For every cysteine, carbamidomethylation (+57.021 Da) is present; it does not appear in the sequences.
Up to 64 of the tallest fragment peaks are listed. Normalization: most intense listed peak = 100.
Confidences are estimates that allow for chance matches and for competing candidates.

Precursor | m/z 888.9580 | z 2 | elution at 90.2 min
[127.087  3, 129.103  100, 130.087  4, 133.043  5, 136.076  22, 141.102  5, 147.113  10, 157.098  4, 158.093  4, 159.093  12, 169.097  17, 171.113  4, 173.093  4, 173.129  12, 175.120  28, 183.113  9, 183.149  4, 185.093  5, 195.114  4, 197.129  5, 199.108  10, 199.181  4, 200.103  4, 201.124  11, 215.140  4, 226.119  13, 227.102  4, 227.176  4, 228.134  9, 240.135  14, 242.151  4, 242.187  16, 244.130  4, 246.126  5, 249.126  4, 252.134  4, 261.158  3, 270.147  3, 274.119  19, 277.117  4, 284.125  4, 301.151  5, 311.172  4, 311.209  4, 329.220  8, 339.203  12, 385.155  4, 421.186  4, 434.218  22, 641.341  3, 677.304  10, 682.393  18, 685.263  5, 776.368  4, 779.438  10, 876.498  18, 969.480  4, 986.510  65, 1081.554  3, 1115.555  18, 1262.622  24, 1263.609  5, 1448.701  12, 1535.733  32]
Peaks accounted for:
y1 175.12
y3 434.22
y5 677.30
y6 776.37
y8 986.51
y9 1115.56
y10 1262.62
y11 1448.70
y12 1535.73
b2 242.19
b3 329.22
y1-NH3 158.09
y8-NH3 969.48
b3-H2O 311.21
int SWF 421.19
imm(W) 159.09
Best hit: LKSWFEPLVQDMQR (confidence 0.99)
Chemical formula: C81H125N21O22S | Explained intensity: 38% | Backbone bonds with an ion: 9 of 13 | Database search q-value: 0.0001

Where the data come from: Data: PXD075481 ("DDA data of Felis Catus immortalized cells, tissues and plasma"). Source species: Felis catus. Sample details: material: brain tissue; health: healthy. Digestion of the proteins employed trypsin. Spectra were acquired by HCD fragmentation; the instrument was Q Exactive HF.